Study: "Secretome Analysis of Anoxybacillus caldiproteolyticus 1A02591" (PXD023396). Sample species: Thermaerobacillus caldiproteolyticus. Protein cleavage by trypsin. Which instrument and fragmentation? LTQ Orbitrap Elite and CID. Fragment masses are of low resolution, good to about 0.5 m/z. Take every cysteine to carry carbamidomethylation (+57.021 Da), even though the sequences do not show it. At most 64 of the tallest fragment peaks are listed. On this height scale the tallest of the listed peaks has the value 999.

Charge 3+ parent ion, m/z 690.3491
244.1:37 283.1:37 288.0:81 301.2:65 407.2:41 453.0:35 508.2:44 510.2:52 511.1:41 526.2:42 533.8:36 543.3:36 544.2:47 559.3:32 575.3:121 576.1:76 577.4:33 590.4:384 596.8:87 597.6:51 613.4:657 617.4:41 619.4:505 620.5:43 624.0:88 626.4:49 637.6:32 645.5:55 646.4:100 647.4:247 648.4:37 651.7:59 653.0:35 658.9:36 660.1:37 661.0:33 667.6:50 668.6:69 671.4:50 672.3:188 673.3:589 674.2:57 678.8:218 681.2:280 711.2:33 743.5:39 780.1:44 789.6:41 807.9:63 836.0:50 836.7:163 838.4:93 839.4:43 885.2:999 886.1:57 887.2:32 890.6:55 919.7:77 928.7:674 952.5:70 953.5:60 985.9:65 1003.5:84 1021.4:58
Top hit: VNSPGGGVVESAEIHDQFVK
Certainty: near certain
PTMs: none | Chemical formula: C90H141N25O31 | Calculated monoisotopic mass: 2068.0225 Da | Explained intensity: 37% | Bond coverage: 4 of 19 | Organism: Thermaerobacillus caldiproteolyticus | Precursor neutral mass: 2068.025 Da | Residues whose order the peaks leave open: V1-N2, G6-K20
Assigned peaks:
b(3) 301.2
y(17)+++ 590.4
y(18)+++ 619.4
y(15)++ 807.9
y(16)++ 836.7
y(17)++ 885.2
y(18)++ 928.7